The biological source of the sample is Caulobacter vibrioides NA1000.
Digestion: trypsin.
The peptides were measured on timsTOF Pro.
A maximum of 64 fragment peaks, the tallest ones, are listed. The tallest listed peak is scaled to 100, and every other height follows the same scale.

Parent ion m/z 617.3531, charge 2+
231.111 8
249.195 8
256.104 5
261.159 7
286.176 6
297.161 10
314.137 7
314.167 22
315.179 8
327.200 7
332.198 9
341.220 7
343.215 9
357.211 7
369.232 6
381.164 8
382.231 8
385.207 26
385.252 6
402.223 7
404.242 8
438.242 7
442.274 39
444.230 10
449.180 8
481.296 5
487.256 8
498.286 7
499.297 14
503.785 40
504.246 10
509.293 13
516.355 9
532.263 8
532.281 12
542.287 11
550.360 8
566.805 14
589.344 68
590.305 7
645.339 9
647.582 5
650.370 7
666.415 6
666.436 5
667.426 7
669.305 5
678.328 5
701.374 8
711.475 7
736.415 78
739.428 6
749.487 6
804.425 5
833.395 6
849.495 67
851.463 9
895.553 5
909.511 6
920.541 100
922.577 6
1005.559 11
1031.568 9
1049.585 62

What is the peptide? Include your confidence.
ALEALFFGLPR
How sure: confident

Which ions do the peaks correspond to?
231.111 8 ?
249.195 8 ?
256.104 5 ?
261.159 7 int(LF)
286.176 6 a(3)
297.161 10 ?
314.137 7 ?
314.167 22 b(3)
315.179 8 ?
327.200 7 ?
332.198 9 int(ALF)
341.220 7 ?
343.215 9 ?
357.211 7 a(4)
369.232 6 ?
381.164 8 ?
382.231 8 ?
385.207 26 b(4)
385.252 6 y(3)
402.223 7 ?
404.242 8 ?
438.242 7 ?
442.274 39 y(4)
444.230 10 ?
449.180 8 ?
481.296 5 ?
487.256 8 ?
498.286 7 b(5)
499.297 14 ?
503.785 40 ?
504.246 10 ?
509.293 13 ?
516.355 9 ?
532.263 8 ?
532.281 12 ?
542.287 11 ?
550.360 8 ?
566.805 14 ?
589.344 68 y(5)
590.305 7 ?
645.339 9 ?
647.582 5 ?
650.370 7 ?
666.415 6 ?
666.436 5 ?
667.426 7 ?
669.305 5 ?
678.328 5 ?
701.374 8 ?
711.475 7 ?
736.415 78 y(6)
739.428 6 ?
749.487 6 ?
804.425 5 ?
833.395 6 ?
849.495 67 y(7)
851.463 9 ?
895.553 5 ?
909.511 6 ?
920.541 100 y(8)
922.577 6 ?
1005.559 11 ?
1031.568 9 y(9)-H2O
1049.585 62 y(9)